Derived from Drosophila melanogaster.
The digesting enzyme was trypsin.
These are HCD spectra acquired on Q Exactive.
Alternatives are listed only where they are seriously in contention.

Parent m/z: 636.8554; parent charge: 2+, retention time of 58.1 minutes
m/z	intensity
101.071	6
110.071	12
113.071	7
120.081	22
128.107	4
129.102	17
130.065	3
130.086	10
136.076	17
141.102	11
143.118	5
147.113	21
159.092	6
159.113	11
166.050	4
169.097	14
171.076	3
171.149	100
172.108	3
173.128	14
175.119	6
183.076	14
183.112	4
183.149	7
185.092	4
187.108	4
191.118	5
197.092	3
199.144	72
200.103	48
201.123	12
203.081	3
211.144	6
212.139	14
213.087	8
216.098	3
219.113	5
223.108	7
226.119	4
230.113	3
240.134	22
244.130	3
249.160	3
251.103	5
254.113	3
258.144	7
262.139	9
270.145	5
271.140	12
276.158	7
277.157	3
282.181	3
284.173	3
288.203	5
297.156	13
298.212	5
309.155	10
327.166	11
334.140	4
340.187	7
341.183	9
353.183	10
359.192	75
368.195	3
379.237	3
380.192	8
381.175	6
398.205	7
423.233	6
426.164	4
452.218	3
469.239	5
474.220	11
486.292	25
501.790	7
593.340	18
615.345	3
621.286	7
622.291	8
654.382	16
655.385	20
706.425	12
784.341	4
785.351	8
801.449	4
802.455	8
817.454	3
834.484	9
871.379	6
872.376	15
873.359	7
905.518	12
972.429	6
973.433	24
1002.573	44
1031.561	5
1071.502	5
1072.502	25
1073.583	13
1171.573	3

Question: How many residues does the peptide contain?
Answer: It contains 12 residues.

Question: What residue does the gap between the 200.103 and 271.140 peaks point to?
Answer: The residue mass of alanine (A) is 71.037, which matches the gap of 71.037.

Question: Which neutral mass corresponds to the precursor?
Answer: By the relation M = (m/z − 1.00728) × 2, M is 1271.696 Da.

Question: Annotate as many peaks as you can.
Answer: b2 = 200.103; y9 = 1002.573; immonium F = 120.081; y5 = 593.340; b2-NH3 = 183.076; y6 = 706.425; y8 = 905.518; b3 = 271.140; y7 = 834.484; y9²⁺ = 501.790; y1 = 175.119; immonium Q = 101.071; y3 = 423.233; b3-NH3 = 254.113; b4 = 368.195; y7-NH3 = 817.454; a2 = 172.108

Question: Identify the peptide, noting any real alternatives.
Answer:
1. AQAPAQLGLTFR (confidence 0.99)

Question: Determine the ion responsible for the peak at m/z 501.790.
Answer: m/z 501.790 = y9²⁺; the last 9 residues (PAQLGLTFR), charge 2+.

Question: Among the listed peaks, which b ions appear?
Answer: b2, b3 and b4.